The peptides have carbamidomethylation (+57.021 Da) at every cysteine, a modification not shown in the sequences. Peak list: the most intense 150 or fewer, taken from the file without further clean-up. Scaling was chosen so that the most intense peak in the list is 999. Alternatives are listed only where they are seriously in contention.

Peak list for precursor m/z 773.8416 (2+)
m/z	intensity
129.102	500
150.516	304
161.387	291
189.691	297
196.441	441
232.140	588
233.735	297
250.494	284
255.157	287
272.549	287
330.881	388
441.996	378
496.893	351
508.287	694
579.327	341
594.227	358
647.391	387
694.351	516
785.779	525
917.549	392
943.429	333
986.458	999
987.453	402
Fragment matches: [(232.14, "y2"), (508.29, "y4"), (579.33, "y5"), (694.35, "y6"), (986.46, "y8"), (987.45, "y8 isotope")]
Likeliest peptide: SGSGGSQYEDAYIGR
Match confidence: highly likely
Alternative assignments: none
Theoretical neutral mass: 1545.6696 Da
Precursor mass error: -0.6 ppm
Cleavages seen: 5 of 14
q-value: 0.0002
Protein: Cytokine receptor-like factor 3 (LOC115575493, A0A671X5X8)
Location: 214-228
Organism: Sparus aurata

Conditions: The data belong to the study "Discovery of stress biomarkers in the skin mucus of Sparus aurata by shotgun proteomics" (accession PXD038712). The sample analysed here came from Sparus aurata. Recorded for this sample: material: skin mucus; treatment: hypoxia. Protein digestion was performed with trypsin. Instrument: Q Exactive.